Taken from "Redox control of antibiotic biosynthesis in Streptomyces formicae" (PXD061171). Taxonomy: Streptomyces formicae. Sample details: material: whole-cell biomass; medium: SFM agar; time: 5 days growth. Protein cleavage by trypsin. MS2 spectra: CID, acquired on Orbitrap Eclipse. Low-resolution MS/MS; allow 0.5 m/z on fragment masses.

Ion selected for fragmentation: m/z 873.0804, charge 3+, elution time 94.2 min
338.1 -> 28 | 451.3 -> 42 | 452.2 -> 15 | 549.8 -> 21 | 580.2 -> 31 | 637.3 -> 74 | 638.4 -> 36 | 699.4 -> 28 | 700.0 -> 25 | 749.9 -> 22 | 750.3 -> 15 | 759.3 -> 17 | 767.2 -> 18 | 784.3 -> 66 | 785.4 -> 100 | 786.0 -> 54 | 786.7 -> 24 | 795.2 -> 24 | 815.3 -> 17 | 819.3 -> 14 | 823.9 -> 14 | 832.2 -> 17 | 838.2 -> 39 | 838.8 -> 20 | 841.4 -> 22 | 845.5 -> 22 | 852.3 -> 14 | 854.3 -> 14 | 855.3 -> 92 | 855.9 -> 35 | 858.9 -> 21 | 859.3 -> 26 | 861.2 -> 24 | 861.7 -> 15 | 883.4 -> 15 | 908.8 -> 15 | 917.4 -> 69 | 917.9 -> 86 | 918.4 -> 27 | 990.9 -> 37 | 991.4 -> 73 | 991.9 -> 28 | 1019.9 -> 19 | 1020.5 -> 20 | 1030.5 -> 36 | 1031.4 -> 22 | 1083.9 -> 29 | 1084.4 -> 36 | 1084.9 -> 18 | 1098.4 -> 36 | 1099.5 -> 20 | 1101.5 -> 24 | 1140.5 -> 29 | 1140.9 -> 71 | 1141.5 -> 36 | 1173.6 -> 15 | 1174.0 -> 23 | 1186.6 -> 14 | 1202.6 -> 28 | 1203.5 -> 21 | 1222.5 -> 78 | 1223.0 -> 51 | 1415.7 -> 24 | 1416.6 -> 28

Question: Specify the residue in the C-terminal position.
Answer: Arginine, i.e. R.

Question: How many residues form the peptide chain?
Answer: Length: 20 residues.

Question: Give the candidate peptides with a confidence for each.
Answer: (+304.21)-YDLSEDASTETAM(+15.99)VFGELYR (confident, 99%)

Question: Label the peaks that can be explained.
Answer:
m/z 785.4: b12-H2O++
m/z 1222.5: b19++
m/z 637.3: y5
m/z 991.4: b15++
m/z 1140.9: b18++
m/z 917.4: b14++
m/z 784.3: y6
m/z 451.3: y3
m/z 638.4: y5 13C
m/z 1030.5: y8
m/z 1098.4: b7
m/z 1084.4: b17++
m/z 580.2: y4
m/z 1202.6: y10
m/z 699.4: b10-H2O++
m/z 338.1: y2
m/z 1101.5: y9
m/z 1415.7: b10
m/z 1031.4: y8 13C
m/z 749.9: b11-H2O++
m/z 1203.5: y10 13C
m/z 858.9: b13-H2O++
m/z 1099.5: b7 13C
m/z 1019.9: b16++
m/z 759.3: b11++
m/z 883.4: y7
m/z 452.2: y3 13C

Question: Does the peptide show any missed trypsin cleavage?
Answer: No, none.